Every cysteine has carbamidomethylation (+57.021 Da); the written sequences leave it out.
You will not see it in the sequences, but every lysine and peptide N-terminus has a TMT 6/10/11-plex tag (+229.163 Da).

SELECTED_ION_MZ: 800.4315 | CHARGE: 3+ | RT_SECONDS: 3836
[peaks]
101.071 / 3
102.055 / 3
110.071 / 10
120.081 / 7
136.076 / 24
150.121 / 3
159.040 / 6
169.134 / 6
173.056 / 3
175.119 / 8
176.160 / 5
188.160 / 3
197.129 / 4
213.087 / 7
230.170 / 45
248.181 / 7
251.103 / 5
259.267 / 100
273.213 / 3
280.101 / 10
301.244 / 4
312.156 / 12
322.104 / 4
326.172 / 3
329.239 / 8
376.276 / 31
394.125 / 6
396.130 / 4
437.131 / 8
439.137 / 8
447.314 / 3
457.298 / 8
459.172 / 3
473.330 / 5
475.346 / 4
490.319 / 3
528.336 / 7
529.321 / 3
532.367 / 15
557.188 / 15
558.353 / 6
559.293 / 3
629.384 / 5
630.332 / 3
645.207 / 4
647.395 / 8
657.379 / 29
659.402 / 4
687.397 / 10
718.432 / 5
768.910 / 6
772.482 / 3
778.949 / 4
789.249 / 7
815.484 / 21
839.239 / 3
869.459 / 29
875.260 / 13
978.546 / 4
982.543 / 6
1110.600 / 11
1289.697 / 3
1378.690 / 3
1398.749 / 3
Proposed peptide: VQAEPDLQPVDYPADGVK
Confidence: 0.99
Other contenders: none in contention
Modified residues: only the fixed ones | Formula: C102[13C]8H173N23[15N]2O34 | Backbone bonds with an ion: 14 of 17 | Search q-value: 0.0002 | From protein: Cephalosporin-C deacetylase (cah, P94388)
Peak assignments:
  376.276 y1+
  475.346 y2+
  532.367 y3+
  647.395 y4+
  718.432 y5+
  815.484 y6+
  978.546 y7+
  1289.697 y10+
  329.239 b1+
  457.298 b2+
  528.336 b3+
  657.379 b4+
  869.459 b6+
  982.543 b7+
  1110.600 b8+
  629.384 y4-H2O+
  301.244 a1+
  312.156 int PVD
  326.172 int PDL
  101.071 Imm-Q
  102.055 Imm-E
  136.076 Imm-Y
  230.170 intact tag

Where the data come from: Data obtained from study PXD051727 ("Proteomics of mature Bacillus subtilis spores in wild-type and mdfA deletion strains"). Taxonomy: Bacillus subtilis PY79. Conditions of this sample: strain: PY79; material: mature spores; extract: high pH reversed-phase peptide fraction; fraction: 1. Proteolytic enzyme: trypsin. The instrument was Orbitrap Fusion.